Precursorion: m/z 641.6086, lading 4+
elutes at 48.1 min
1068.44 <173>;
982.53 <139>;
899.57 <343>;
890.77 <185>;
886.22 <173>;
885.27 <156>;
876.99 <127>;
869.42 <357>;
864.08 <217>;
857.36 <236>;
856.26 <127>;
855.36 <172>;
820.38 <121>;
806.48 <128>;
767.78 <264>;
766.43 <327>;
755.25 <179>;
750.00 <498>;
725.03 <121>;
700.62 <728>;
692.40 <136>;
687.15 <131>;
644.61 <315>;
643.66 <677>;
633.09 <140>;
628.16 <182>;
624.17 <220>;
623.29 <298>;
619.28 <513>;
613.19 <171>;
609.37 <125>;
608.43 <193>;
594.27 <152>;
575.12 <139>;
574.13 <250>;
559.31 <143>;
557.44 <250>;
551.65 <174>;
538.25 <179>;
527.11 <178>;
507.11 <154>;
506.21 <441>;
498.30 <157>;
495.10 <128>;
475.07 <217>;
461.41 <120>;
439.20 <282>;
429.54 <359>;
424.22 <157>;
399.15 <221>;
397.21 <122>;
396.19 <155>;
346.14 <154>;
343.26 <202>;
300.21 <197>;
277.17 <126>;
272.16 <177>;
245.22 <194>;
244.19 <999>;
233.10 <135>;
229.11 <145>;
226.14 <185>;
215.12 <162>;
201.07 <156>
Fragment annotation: y2 (244.19) | b13²⁺ (700.62) | b12²⁺ (643.66) | y5 (619.28) | b14²⁺ (750.00) | y4 (506.21) | b12³⁺ (429.54) | b18²⁺ (899.57) | y6 (766.43) | y16³⁺ or b16³⁺ (557.44) | b17²⁺ (864.08) | y3 (343.26) | b11²⁺ (608.43) | y2-H2O (226.14) | b2 (215.12) | y4 M+1 (507.11)
Ranked matches:
  VDEHKLTALHAALVNGGAFLYVPK (confidence 0.99)
Mods: none | Molecular formula: C119H187N31O32 | Calculated monoisotopic mass: 2562.3958 Da | Share of listed intensity explained: 43% | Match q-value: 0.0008 | Protein's organism: Bacillus subtilis | Residues the ladder does not order: V1-D2, E3-A11, N15-G17, P23-K24

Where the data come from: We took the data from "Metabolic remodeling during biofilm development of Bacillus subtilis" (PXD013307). The sample was obtained from Bacillus subtilis subsp. subtilis NCIB 3610 = ATCC 6051 = DSM 10. The sample: strain: NCIB 3610; material: pellicle biofilm cells; time: 28 h. The protease here was trypsin. The technique used to fragment the peptides was HCD. Fragment m/z values are accurate only to about 0.5.